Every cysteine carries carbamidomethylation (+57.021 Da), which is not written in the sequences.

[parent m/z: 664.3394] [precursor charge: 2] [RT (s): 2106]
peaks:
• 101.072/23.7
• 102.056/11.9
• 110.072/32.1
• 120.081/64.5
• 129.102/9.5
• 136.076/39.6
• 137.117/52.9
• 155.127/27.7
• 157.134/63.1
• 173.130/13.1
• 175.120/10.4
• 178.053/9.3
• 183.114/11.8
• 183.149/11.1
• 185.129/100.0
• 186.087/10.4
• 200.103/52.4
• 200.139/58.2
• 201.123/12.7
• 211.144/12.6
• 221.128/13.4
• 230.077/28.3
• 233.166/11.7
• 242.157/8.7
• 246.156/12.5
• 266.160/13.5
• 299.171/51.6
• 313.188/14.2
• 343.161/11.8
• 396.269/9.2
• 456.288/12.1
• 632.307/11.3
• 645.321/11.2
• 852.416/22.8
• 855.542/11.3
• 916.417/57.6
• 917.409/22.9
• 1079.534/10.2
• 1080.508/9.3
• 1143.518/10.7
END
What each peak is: 185.13 b2, 157.13 a2, 916.42 y7, 137.12 y1-H2O, 299.17 b3, 155.13 y1, 101.07 Imm-Q, 852.42 y7-CH4SO, 266.16 y2-NH3, 102.06 Imm-E, 343.16 int(NID), 396.27 y3
Leading candidate: LANIDEEM(ox)LQK(+8)
Assignment confidence: confident, 99%
Modifications: oxidation on M8 and a heavy SILAC label on K11; Elemental formula: C49[13C]6H94N12[15N]2O21S; Calculated mass: 1326.6581 Da; Backbone bonds with an ion: 5 of 10; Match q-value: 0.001; Protein: Arginine--tRNA ligase, cytoplasmic (RARS1, P54136)

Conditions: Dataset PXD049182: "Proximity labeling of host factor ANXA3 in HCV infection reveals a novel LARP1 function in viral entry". Experimental condition: organism: Homo sapiens; hepatitis C virus; strain: Huh7.5; material: cell lysate streptavidin pull-down; extract: biotinylated proteins, streptavidin enrichment, in-gel trypsin digest. The protease here was trypsin. MS/MS on Q Exactive, fragmentation by HCD.